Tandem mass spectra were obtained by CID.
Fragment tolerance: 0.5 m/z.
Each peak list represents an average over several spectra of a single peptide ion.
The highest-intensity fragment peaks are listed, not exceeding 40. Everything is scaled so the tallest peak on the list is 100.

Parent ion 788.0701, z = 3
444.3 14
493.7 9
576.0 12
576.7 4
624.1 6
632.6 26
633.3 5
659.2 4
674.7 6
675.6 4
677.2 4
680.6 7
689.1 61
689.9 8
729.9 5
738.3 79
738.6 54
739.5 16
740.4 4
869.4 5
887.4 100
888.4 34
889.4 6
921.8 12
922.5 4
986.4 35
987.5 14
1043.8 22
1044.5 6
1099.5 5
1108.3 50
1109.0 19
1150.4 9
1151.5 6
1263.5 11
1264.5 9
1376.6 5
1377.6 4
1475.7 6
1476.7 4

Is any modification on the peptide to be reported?
Yes; cyclisation to pyroglutamate on Q1 and oxidation on M10.

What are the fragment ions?
677.2 y5; 887.4 y7 +PL; 444.3 y7^2+; 986.4 y8 +V; 493.7 y8^2+; 1099.5 y9 +I; 1150.4 b10; 576.0 b10^2+; 1263.5 b11 +L; 632.6 b11^2+; 1376.6 b12 +I; 689.1 b12^2+; 1475.7 b13 +V; 738.6 b13^2+; 921.8 b16^2+ +PLR; 1043.8 b18^2+ +DE; 1108.3 b19^2+ +E; 659.2 y5-18; 869.4 y7-18; 987.5 y8 M+1; 1151.5 b10 M+1; 1264.5 b11 M+1; 1377.6 b12 M+1; 1476.7 b13 M+1

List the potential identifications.
Q[-17.0265]LINTVHVDM[+15.9949]LIVPLRDEEE - 99%

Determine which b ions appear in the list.
b10, b11, b12, b13, b16, b18 and b19.

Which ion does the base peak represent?
What appears at m/z 887.4 is y7, namely the last 7 residues (PLRDEEE), charge 1+.

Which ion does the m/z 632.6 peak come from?
You are looking at b11^2+ at m/z 632.6, which corresponds to the first 11 residues (QLINTVHVDML), charge 2+.

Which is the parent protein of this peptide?
Universal stress protein A (uspA, P0AED0), residues 125 to 144.